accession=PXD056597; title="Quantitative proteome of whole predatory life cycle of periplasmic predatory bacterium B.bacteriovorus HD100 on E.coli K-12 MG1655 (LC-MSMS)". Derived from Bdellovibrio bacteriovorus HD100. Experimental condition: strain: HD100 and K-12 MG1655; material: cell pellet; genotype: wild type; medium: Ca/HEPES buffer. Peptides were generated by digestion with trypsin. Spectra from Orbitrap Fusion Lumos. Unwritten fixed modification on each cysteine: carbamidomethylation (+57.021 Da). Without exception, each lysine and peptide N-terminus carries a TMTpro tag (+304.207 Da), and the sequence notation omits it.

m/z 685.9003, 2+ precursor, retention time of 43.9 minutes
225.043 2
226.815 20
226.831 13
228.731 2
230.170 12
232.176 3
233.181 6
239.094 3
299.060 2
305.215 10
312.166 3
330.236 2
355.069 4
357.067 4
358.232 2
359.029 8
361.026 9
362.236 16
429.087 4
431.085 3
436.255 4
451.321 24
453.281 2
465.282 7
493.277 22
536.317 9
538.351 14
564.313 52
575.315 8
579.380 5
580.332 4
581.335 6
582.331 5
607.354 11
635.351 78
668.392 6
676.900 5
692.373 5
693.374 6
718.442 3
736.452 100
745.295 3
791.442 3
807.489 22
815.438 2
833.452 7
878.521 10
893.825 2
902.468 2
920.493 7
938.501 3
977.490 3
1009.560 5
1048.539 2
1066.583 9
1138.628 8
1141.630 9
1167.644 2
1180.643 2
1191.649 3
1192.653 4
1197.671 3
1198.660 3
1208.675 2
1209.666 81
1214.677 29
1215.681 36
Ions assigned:
451.32 → y1 +K
538.35 → y2 +S
736.45 → y4 +PT
807.49 → y5 +A
878.52 → y6 +A
1009.56 → y7 +M
362.24 → b1 +G
493.28 → b2 +M
564.31 → b3 +A
635.35 → b4 +A
833.45 → b6 +PT
718.44 → y4-H2O
815.44 → b6-H2O
902.47 → b7-H2O
465.28 → a2
536.32 → a3
607.35 → a4
676.90 → parent-H2O 2+
305.22 → cleaved tag
Proposed sequence: GMAAPTSK (confidence 0.99)
Mods: only the fixed ones
Molecular formula: C47[13C]14H105N11[15N]4O17S
Mass error: -1.8 ppm
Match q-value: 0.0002
Species: Bdellovibrio bacteriovorus